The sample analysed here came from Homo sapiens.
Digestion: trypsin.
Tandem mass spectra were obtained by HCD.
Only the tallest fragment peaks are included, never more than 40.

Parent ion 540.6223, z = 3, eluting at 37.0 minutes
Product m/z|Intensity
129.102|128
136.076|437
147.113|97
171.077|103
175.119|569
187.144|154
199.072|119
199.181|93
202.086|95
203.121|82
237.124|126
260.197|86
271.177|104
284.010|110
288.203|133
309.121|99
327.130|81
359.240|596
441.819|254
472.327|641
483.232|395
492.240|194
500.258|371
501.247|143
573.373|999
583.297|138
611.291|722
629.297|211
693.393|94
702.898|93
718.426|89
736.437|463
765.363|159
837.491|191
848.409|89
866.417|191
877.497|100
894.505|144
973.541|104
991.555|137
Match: ESQRQPGTYTLALR
Estimated confidence: 99%
Modifications: none
Calculated mass: 1618.8427 Da
Error: +1.5 ppm
Matched intensity: 78%
Species: Homo sapiens
Order not shown by the fragments: E1-R4
Peak annotations: 573.373 [y5] | 611.291 [b5-18] | 472.327 [y4] | 359.240 [y3] | 175.119 [y1] | 736.437 [y6] | 136.076 [imm(Y)] | 483.232 [b4-18] | 500.258 [int. SQRQ] | 629.297 [b5] | 866.417 [b8-18] | 837.491 [y7] | 765.363 [b7-18] | 894.505 [y8] | 501.247 [b4] | 991.555 [y9] | 288.203 [y2] | 199.072 [b2-18] | 271.177 [y2-17] | 973.541 [y9-18] | 693.393 [y12-18^2+] | 718.426 [y6-18] | 327.130 [b3-18]